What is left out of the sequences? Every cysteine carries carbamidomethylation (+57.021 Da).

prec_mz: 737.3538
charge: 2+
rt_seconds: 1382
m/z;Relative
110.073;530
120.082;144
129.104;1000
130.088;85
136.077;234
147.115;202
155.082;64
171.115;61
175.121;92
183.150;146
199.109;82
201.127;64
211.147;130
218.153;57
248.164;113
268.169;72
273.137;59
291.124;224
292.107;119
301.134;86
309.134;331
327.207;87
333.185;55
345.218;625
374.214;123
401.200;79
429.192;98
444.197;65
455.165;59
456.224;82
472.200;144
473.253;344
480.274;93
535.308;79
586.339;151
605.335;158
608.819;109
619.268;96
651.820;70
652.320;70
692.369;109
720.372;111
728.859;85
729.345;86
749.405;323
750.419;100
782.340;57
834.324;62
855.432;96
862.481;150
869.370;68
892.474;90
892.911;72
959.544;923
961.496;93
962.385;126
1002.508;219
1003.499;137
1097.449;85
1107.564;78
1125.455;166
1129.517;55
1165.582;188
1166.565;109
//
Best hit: GNHYFYSPYPTK
Match confidence: very strong
PTMs: none
Monoisotopic mass: 1472.6725 Da
Precursor mass error: +14.0 ppm
Cleavages seen: 9 of 11
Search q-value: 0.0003
Protein: Dolichyl-diphosphooligosaccharide--protein glycosyltransferase subunit 1 (RPN1, P04843)
Location: 158-169
Organism: Homo sapiens
Cleavage: one end was not made by the enzyme
Order not fixed by the main ion series: G1-N2, P8-Y9
Ions assigned:
  110.073 imm(H)
  120.082 imm(F)
  129.104 y1-H2O
  130.088 y1-NH3
  136.077 imm(Y)
  147.115 y1
  248.164 y2
  291.124 b3-H2O
  292.107 b3-NH3
  309.134 b3
  327.207 y3-H2O
  345.218 y3
  472.200 b4
  605.335 y5
  619.268 b5
  651.820 y10²⁺
  652.320 y10²⁺+i
  692.369 y6
  782.340 b6
  855.432 y7
  869.370 b7
  1002.508 y8
  1165.582 y9

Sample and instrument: Sample from Homo sapiens. The enzyme used for digestion was trypsin. Setup: Q Exactive, HCD.